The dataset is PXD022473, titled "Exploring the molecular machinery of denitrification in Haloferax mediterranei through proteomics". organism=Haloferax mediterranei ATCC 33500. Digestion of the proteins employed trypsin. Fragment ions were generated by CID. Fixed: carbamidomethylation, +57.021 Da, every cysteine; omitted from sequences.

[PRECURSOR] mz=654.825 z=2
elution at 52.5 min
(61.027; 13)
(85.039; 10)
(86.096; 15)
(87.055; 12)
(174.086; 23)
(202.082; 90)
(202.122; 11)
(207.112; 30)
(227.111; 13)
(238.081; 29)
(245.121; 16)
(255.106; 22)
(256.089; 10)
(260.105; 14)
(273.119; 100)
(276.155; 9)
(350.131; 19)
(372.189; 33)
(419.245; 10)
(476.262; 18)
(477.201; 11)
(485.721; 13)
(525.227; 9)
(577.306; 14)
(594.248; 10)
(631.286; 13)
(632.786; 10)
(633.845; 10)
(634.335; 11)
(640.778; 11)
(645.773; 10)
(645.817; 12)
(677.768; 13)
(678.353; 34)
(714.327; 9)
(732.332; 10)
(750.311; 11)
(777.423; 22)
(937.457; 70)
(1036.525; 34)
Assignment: NSAVCVTTGLMR
Estimated confidence: almost certain, 99%
Could also be: none
Elemental formula: C52H93N17O18S2
Share of listed intensity explained: 70%
Bond coverage: 8 of 11
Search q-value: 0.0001
Organism: Haloferax mediterranei
Measured neutral mass: 1307.635 Da
Residues whose order the peaks leave open: N1-S2, L10-R12
Interpreted peaks: y3 +LMR = 419.245, y4 +G = 476.262, y5 +T = 577.306, y6 +T = 678.353, y7 +V = 777.423, y8 +C = 937.457, y9 +V = 1036.525, b2 +NS = 202.082, b3 +A = 273.119, b4 +V = 372.189, b6 +CV = 631.286, b7 +T = 732.332, b3-H2O = 255.106, b3-NH3 = 256.089, b7-H2O = 714.327, a1 = 87.055, a2 = 174.086, a3 = 245.121, parent-H2O++ = 645.817, int. VC = 260.105, L/I immonium = 86.096